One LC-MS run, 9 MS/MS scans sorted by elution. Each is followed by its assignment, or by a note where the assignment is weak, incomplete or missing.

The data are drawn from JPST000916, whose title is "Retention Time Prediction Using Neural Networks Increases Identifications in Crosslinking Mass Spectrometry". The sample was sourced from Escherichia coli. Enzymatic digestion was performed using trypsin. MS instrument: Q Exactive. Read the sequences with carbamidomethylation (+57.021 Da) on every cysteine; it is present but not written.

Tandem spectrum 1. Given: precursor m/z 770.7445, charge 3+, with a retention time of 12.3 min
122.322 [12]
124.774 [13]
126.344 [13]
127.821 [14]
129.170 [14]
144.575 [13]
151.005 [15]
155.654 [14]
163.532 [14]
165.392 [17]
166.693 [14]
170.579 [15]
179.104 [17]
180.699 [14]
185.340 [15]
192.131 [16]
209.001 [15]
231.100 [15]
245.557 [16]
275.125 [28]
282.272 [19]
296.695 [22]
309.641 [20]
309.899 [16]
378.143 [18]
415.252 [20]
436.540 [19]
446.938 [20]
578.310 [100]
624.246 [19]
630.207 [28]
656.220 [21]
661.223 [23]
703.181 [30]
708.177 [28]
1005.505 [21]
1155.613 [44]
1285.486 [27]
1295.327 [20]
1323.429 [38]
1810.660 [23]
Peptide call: no confident match

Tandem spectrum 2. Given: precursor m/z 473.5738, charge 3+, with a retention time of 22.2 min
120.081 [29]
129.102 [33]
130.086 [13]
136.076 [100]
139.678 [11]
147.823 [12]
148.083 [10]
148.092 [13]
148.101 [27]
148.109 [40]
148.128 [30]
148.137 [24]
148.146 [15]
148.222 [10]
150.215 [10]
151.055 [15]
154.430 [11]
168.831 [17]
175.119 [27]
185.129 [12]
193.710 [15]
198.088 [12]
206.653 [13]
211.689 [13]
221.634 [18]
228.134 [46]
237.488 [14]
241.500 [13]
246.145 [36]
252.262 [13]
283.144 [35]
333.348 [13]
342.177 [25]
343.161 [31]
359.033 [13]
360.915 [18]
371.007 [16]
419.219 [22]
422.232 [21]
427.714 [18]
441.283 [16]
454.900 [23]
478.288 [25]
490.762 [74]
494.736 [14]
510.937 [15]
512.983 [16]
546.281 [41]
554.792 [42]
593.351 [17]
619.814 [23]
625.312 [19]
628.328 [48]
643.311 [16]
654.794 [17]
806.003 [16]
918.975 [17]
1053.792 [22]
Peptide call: unassigned

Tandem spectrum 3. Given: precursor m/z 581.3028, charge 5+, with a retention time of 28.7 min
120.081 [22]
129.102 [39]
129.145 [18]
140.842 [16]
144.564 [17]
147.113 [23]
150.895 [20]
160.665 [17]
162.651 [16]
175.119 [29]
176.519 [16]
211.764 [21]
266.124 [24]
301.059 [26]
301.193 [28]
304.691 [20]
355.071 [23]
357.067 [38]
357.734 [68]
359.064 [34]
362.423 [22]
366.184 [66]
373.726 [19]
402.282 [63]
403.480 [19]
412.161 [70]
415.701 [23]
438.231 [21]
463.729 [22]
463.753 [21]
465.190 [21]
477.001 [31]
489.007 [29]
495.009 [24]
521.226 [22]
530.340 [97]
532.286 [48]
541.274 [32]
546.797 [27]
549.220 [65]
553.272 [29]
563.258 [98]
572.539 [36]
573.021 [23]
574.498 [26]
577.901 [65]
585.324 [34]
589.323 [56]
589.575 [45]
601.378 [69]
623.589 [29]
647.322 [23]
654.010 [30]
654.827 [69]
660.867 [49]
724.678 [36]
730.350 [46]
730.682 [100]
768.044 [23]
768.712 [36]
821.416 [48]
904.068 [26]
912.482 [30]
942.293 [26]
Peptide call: [Gln->pyro-Glu]-QYHHPLAIHLDHHTKFDDIAQKVR [0.90]
Mods: cyclisation to pyroglutamate on the N-terminus | Chemical formula: C132H196N40O35 | Precursor mass error: -0.4 ppm | Bonds covered: 11 of 23
Explained peaks: b18^3 isotope 730.682, y4 530.340, b3 412.161, y5 601.378, b11^2 654.827, y6^2 357.734, b4 549.220, parent-17^5 577.901, y3 402.282, y11^2 660.867, y13^3 532.286, b18^3 730.350, y16^3 654.010, y1 175.119, y5^2 301.193, b7^2 415.701, b19^3 768.044, a4 521.226, F immonium 120.081, b8-17^2 463.729, y8-18^2 463.753

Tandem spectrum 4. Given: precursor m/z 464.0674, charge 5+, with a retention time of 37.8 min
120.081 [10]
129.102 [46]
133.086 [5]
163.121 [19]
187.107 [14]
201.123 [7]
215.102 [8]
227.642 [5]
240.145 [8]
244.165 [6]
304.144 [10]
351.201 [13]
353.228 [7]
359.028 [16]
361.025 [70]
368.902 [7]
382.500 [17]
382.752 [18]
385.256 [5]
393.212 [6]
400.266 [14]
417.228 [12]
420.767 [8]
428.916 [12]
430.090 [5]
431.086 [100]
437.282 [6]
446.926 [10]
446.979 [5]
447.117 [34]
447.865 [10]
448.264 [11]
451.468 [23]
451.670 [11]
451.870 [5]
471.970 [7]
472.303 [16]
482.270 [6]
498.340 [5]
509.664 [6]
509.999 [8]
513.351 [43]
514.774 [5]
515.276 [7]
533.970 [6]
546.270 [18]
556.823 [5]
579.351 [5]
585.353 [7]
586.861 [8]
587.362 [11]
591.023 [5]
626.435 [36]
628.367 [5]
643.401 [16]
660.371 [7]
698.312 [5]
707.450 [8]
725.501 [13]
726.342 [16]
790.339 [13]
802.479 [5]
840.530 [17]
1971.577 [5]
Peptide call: no peptide assigned

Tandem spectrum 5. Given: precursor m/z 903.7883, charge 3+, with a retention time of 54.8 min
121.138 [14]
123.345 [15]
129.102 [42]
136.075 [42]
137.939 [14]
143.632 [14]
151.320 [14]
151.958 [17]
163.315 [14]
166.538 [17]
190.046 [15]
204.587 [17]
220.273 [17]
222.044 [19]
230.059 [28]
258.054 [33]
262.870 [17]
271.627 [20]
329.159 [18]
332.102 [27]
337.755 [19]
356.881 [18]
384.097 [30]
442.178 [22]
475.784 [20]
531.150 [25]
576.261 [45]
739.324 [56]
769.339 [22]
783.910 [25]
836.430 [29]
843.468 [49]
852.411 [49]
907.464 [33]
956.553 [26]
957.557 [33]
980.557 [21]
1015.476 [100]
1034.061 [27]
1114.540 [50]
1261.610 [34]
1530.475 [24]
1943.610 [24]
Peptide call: KNESQLALDGGDNLAYIATSM[Oxidation]VNLR [0.60]
Explained peaks: y8-64 843.468, Y immonium 136.075, y8 907.464, y7 836.430, y9-64 956.553

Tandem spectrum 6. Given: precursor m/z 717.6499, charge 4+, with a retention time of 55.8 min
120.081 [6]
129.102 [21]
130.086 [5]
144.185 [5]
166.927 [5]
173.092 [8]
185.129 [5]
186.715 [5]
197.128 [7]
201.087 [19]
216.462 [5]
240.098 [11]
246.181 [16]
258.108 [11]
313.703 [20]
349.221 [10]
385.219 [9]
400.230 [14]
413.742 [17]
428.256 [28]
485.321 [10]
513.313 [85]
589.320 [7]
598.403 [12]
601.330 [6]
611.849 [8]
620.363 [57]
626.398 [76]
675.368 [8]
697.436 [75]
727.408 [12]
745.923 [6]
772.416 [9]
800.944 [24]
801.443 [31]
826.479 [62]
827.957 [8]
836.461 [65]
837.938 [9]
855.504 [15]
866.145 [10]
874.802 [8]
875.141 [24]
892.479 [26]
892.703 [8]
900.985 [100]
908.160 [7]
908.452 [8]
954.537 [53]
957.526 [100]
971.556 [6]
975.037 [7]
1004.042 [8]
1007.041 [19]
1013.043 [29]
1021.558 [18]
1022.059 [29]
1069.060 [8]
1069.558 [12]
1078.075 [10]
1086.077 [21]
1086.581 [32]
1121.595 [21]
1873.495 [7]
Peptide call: no confident match

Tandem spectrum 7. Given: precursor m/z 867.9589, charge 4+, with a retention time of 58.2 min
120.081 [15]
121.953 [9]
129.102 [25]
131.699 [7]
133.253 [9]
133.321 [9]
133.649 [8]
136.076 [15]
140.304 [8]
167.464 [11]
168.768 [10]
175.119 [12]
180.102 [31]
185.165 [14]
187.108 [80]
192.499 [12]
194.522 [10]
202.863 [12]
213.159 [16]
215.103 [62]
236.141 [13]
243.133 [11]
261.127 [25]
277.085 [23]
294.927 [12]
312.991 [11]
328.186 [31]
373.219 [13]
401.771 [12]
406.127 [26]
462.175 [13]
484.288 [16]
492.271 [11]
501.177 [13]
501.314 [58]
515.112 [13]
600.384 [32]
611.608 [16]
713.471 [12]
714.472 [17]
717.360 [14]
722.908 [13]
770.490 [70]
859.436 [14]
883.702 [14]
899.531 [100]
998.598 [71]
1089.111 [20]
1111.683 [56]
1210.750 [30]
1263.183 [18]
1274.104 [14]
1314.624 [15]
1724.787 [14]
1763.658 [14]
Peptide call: DVLM[Oxidation]EEIVANYHANTKDAEVVLVEGLVPTRK [0.90]
Mods: oxidation on M4 | Chemical formula: C152H250N40O50S | Precursor mass error: +2.7 ppm | Bonds covered: 10 of 30
Explained peaks: y8 899.531, a2 187.108, y9 998.598, y7 770.490, b2 215.103, y4 501.314, y10 1111.683, y5 600.384, b3 328.186, y11 1210.750, internal-M[Oxidation]EE 406.127, internal-LM[Oxidation] 261.127, y1-18 129.102, internal-M[Oxidation]E 277.085, y4-17 484.288, internal-VL 213.159, Y immonium 136.076, internal-VL-28 185.165, y6 713.471, internal-EI 243.133

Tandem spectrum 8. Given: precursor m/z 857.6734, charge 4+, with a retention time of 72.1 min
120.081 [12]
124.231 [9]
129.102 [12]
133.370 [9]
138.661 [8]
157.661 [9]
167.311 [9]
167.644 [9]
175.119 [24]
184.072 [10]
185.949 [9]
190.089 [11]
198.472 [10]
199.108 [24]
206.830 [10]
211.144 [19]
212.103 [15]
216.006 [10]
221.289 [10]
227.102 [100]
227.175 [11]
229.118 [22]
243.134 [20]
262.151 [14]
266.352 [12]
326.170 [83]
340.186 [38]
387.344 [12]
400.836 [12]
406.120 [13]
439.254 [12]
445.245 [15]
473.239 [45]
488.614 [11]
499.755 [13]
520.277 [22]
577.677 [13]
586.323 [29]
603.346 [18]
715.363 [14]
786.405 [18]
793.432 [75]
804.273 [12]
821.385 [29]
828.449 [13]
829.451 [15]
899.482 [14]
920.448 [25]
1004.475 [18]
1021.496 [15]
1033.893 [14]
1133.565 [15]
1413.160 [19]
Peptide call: unknown

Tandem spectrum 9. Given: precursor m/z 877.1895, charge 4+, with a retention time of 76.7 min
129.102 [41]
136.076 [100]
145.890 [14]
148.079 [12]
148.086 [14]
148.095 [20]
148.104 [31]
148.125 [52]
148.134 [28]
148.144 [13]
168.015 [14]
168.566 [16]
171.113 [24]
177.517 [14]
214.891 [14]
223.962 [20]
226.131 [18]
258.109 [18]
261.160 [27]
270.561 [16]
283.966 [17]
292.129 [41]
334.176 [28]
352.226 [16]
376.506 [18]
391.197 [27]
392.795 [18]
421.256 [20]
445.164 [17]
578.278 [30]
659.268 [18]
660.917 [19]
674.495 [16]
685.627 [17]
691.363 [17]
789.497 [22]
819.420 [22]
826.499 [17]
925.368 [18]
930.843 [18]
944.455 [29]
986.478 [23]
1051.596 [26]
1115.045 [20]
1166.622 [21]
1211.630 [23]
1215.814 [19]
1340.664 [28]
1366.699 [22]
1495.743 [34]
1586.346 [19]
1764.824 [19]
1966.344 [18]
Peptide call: IGYAVGSIKEMQEIVDSMTIETYKQISENTK [0.90]
Mods: none | Chemical formula: C152H249N37O53S2 | Precursor mass error: -2.2 ppm | Bonds covered: 9 of 30
Explained peaks: Y immonium 136.076, y1-18 129.102, internal-GYA 292.129, y5 578.278, y16^2 944.455, y11 1340.664, b3 334.176, internal-GYAV 391.197, b2 171.113, y10 1211.630, y7 819.420, y19^2 1115.045, y6 691.363